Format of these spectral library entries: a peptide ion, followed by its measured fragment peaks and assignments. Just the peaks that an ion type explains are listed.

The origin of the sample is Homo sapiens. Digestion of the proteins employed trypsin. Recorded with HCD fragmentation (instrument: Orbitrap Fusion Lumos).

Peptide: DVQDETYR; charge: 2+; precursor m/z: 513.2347
101.071 7 Q immonium
136.077 8 Y immonium
175.120 14 y1
187.109 100 a2
215.104 13 b2
338.181 10 y2
397.182 26 y6-H2O 2+
439.232 23 y3
550.263 9 y4-H2O
568.276 31 y4
683.304 55 y5
793.354 16 y6-H2O
794.343 34 y6-NH3
811.362 79 y6
Probability correct: 99%

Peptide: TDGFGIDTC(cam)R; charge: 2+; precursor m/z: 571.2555
120.082 35 F immonium
175.121 24 y1
189.089 26 a2
217.084 59 b2
256.095 10 b3-H2O
274.105 49 b3
436.202 46 y3
551.230 54 y4
664.315 21 y5
721.337 100 y6
868.400 12 y7
925.428 24 y8
Probability correct: 99%

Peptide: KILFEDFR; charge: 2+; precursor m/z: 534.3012
120.082 100 F immonium
175.121 16 y1
322.190 41 y2
713.335 23 y5
826.419 70 y6
939.500 25 y7
Probability correct: 99%